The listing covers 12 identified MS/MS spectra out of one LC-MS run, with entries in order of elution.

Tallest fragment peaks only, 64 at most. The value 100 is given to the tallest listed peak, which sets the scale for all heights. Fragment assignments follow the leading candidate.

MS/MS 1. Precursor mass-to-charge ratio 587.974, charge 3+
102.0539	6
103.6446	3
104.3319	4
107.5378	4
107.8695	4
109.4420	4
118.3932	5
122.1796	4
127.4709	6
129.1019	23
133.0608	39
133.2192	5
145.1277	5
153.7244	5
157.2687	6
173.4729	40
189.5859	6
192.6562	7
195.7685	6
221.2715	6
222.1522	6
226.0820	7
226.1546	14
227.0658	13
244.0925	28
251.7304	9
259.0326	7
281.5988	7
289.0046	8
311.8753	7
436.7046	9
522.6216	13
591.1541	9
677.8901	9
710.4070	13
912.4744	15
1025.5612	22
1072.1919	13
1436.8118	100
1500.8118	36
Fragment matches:
y1	133.0608
b2	226.1546
b8	912.4744
b9	1025.5612
b13	1500.8118
y2-18	244.0925
b13-64	1436.8118
immonium E	102.0539
Proposed peptide: KPKATEEQLKTVM(+15.99)EN (highly likely, 90%)
Modified residues: oxidation on M13 | Matched intensity: 49% | Backbone bonds with an ion: 5 of 14 | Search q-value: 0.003

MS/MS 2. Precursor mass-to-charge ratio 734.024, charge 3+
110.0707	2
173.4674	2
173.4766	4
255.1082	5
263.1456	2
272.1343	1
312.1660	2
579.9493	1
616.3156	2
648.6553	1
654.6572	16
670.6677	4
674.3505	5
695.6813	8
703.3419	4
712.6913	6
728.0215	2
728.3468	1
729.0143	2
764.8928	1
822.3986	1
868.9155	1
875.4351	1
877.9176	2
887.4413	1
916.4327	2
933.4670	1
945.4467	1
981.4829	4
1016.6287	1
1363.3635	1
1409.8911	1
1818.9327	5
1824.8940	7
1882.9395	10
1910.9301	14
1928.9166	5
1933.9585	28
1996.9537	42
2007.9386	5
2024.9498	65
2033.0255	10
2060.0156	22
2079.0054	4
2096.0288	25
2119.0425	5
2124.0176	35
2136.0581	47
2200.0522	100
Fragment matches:
y3	312.1660
y17	1928.9166
y18(3+)	695.6813
b2	272.1343
b12(2+)	764.8928
b13(2+)	822.3986
b15(2+)	916.4327
y17-18	1910.9301
b2-17	255.1082
b16-64	1824.8940
b17-18	2007.9386
p-64(3+)	712.6913
p-18(3+)	728.0215
p-17(3+)	728.3468
p	2200.0522
immonium H	110.0707
Proposed peptide: DRPFERTITM(+15.99)HKDSTGHVG (highly likely, 90%)
Modified residues: oxidation on M10 | Matched intensity: 31% | Backbone bonds with an ion: 6 of 18 | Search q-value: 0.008

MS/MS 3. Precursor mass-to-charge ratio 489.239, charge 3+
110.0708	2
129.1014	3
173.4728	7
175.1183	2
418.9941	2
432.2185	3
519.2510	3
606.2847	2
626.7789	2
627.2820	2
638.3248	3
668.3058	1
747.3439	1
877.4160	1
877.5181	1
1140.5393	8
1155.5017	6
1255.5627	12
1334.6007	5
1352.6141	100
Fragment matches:
y1	175.1183
y4	432.2185
y5	519.2510
y6	606.2847
y11	1140.5393
y12	1255.5627
y13	1352.6141
y13-18	1334.6007
Proposed peptide: IPDRFSGSSSGAER (almost certain, 99%)
Modified residues: none | Matched intensity: 81% | Backbone bonds with an ion: 7 of 13 | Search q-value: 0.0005

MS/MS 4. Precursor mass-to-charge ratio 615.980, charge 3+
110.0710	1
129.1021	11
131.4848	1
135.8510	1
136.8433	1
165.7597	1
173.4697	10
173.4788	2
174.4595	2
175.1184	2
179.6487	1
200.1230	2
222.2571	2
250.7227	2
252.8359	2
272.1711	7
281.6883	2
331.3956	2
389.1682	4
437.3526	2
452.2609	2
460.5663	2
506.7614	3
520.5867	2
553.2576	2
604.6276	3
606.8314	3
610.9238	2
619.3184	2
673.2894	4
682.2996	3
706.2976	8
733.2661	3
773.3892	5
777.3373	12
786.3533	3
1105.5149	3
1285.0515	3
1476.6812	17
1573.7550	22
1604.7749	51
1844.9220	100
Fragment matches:
y1	175.1184
y6	706.2976
y7	777.3373
y7(2+)	389.1682
y10	1105.5149
y10(2+)	553.2576
y12(2+)	682.2996
y13	1476.6812
y14	1604.7749
y12-18(2+)	673.2894
Proposed peptide: LQKLEEAEKAADESER (highly likely, 90%)
Modified residues: none | Matched intensity: 34% | Backbone bonds with an ion: 7 of 15 | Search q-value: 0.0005

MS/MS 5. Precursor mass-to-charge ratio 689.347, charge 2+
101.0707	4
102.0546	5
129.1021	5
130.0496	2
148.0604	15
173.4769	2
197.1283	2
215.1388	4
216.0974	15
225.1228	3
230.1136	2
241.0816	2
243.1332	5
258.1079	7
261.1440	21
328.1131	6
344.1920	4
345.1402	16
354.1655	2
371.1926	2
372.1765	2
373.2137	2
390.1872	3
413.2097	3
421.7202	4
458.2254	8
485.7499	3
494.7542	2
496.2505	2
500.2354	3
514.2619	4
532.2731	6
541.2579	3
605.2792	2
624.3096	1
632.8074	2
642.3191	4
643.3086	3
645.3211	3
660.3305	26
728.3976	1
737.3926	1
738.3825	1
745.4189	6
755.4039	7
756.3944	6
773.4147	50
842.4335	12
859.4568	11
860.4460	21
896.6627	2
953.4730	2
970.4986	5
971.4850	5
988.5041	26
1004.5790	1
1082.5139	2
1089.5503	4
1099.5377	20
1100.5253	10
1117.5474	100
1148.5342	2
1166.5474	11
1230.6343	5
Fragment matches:
y1	148.0604
y2	261.1440
y3	390.1872
y5	605.2792
b3	344.1920
b5	532.2731
b6	660.3305
b7	773.4147
b8	860.4460
b9	988.5041
b9(2+)	494.7542
b10	1117.5474
b11	1230.6343
y1-18	130.0496
y2-18	243.1332
y3-18	372.1765
y4-18	500.2354
b4-18	413.2097
b5-18	514.2619
b6-18	642.3191
b6-17	643.3086
b7-18	755.4039
b7-17	756.3944
b8-18	842.4335
b8-18(2+)	421.7202
b9-18	970.4986
b9-17	971.4850
b9-18(2+)	485.7499
b10-18	1099.5377
b10-17	1100.5253
a7	745.4189
a10	1089.5503
internal-SQ	216.0974
internal-TQ	230.1136
internal-QE	258.1079
internal-SQE	345.1402
internal-QEL	371.1926
internal-ISQE	458.2254
immonium Q	101.0707
immonium E	102.0546
Proposed peptide: KSQSTQISQELE (almost certain, 99%)
Modified residues: none | Matched intensity: 85% | Backbone bonds with an ion: 8 of 11 | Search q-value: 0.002

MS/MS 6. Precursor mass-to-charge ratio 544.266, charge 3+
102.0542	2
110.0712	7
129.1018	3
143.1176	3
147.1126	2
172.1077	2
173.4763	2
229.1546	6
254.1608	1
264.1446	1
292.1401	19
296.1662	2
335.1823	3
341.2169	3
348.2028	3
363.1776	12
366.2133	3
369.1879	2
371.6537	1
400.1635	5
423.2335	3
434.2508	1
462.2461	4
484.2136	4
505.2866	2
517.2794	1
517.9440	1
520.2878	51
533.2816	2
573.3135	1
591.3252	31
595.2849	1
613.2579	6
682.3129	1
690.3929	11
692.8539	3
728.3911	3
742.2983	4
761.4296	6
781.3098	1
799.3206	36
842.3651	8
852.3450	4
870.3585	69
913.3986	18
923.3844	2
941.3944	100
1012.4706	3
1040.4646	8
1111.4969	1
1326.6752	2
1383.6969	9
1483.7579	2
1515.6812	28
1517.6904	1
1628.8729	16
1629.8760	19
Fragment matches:
y2	229.1546
y3	366.2133
y4	423.2335
y5	520.2878
y6	591.3252
y6(2+)	296.1662
y7	690.3929
y8	761.4296
b2	254.1608
b3	369.1879
b4	484.2136
b5	613.2579
b6	742.2983
b6(2+)	371.6537
b7	799.3206
b7(2+)	400.1635
b8	870.3585
b9	941.3944
b10	1040.4646
b11	1111.4969
y3-18	348.2028
b7-18	781.3098
b8-18	852.3450
b9-18	923.3844
a8	842.3651
a10	1012.4706
internal-PGH	292.1401
internal-APGH	363.1776
immonium E	102.0542
immonium H	110.0712
Proposed peptide: RPDDEEGAAVAPGHPL (almost certain, 99%)
Modified residues: none | Matched intensity: 75% | Backbone bonds with an ion: 13 of 15 | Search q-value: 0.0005
Likely co-fragmented peptide: IPDRFSGSSSGAERY (3+, m/z 543.59): y5 595.2849, y6 682.3129, y9 913.3986, y14 1515.6812

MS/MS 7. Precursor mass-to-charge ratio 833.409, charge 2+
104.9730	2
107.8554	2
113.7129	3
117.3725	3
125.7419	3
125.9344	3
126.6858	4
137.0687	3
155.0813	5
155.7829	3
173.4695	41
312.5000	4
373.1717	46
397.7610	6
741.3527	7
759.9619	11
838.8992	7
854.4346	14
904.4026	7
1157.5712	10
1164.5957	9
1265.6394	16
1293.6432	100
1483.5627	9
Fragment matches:
y4	373.1717
b2	155.0813
b7	741.3527
b8	854.4346
b12	1164.5957
b13	1293.6432
b2-18	137.0687
a13	1265.6394
Proposed peptide: GPARETELPAAAEPGAE (highly likely, 90%)
Modified residues: none | Matched intensity: 63% | Backbone bonds with an ion: 5 of 16 | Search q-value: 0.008

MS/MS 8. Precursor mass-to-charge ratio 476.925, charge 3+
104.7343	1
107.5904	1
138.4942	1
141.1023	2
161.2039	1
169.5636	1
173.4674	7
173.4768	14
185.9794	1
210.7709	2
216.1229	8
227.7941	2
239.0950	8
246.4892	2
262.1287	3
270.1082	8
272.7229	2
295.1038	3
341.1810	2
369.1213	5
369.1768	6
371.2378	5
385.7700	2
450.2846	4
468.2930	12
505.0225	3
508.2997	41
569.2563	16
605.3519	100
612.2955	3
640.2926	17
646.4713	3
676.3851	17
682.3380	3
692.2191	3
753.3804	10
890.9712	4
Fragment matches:
y4	508.2997
y5	605.3519
y6	676.3851
b6	569.2563
b7	640.2926
b8	753.3804
a2	141.1023
a7	612.2955
internal-PGD	270.1082
internal-PGDV	369.1768
internal-PPVR	450.2846
Proposed peptide: APGDVEALAPPVRH (highly likely, 90%)
Modified residues: none | Matched intensity: 69% | Backbone bonds with an ion: 5 of 13 | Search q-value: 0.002

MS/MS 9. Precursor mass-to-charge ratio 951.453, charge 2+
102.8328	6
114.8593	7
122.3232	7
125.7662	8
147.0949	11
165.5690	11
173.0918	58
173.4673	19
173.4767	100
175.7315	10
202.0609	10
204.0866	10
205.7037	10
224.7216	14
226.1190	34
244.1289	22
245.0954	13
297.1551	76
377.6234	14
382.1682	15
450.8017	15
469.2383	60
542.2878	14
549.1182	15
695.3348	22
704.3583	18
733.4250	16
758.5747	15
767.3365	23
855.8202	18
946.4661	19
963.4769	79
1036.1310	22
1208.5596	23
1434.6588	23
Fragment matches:
y2	173.0918
y3	244.1289
y5	469.2383
y7	695.3348
b6	704.3583
b9	963.4769
y3-18	226.1190
y10-64	946.4661
internal-PQA	297.1551
Proposed peptide: SPEKYVTSAPM(+15.99)PEPQAPG (highly likely, 90%)
Modified residues: oxidation on M11 | Matched intensity: 46% | Backbone bonds with an ion: 6 of 17 | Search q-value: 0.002

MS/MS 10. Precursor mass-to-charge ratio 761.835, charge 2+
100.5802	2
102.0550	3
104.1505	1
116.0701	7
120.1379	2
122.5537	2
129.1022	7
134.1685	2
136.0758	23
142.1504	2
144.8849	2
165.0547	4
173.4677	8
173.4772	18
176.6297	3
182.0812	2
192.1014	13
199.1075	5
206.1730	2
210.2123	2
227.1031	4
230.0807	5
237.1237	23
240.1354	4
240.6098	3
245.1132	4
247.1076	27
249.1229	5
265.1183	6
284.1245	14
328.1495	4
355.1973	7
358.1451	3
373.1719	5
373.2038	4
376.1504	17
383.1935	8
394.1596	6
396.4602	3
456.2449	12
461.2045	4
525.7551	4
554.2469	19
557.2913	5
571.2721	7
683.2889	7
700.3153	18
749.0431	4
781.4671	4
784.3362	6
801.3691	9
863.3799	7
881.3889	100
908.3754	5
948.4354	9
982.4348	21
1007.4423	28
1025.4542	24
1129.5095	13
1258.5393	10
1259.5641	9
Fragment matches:
y1	182.0812
y4	554.2469
y5	683.2889
y6	784.3362
y7	881.3889
y8	982.4348
y9	1129.5095
y10	1258.5393
b2	265.1183
b3	394.1596
y7-18	863.3799
b2-18	247.1076
b3-18	376.1504
a2	237.1237
internal-TP	199.1075
internal-FT	249.1229
internal-PTE	328.1495
internal-EKD	373.1719
internal-PTEK	456.2449
internal-PTEKD	571.2721
internal-PTEKDE	700.3153
immonium E	102.0550
immonium Y	136.0758
Proposed peptide: YTEFTPTEKDEY (almost certain, 99%)
Modified residues: none | Matched intensity: 59% | Backbone bonds with an ion: 8 of 11 | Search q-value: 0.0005

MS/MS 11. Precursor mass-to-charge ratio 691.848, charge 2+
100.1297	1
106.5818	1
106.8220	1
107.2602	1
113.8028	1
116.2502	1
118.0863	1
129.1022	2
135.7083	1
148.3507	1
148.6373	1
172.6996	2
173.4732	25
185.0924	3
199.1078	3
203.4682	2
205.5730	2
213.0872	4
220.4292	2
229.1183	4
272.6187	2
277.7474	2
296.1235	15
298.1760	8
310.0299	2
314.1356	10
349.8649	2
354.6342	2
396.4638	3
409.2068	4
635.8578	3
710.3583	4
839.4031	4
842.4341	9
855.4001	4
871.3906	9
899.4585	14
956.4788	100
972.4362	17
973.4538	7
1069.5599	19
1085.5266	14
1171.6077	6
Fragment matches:
y1	118.0863
y8	842.4341
y9	899.4585
y10	956.4788
y11	1069.5599
b2	213.0872
b3	314.1356
y2-18	229.1183
b3-18	296.1235
b4-18	409.2068
a2	185.0924
internal-PT	199.1078
Proposed peptide: DPTLGGPARAAEEV (highly likely, 90%)
Modified residues: none | Matched intensity: 58% | Backbone bonds with an ion: 6 of 13 | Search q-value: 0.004

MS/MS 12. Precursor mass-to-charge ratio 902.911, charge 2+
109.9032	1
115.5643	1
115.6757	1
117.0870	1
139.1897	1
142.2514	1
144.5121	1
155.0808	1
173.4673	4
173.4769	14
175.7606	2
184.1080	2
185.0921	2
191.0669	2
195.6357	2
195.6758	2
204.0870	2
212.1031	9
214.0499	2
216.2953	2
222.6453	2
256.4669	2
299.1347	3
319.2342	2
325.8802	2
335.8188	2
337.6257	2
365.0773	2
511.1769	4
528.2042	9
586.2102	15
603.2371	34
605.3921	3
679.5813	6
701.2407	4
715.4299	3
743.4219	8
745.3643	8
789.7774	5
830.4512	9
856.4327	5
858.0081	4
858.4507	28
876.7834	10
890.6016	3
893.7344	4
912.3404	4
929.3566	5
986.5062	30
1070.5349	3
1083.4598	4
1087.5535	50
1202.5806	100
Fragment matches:
y2	191.0669
y6	603.2371
b7	745.3643
b8	858.4507
b9	986.5062
b10	1087.5535
b11	1202.5806
y6-17	586.2102
y7-17	701.2407
y9-18	929.3566
b10-17	1070.5349
a2	185.0921
a8	830.4512
internal-PN-28	184.1080
internal-PN	212.1031
internal-PNS	299.1347
internal-PNSND	528.2042
Proposed peptide: DPTGRFAIQTDPNSNDG (highly likely, 90%)
Modified residues: none | Matched intensity: 73% | Backbone bonds with an ion: 6 of 16 | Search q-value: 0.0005

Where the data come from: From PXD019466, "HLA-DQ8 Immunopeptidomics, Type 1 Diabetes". This one is from Homo sapiens. Recorded for this sample: material: B lymphoblastoid cells (EBV-transformed), HLA-DQ8 immunopurified peptides; extract: anti-HLA-DQ immunoaffinity, acid elution. No protease was added before measurement. Measurements were performed with Orbitrap Fusion as the instrument.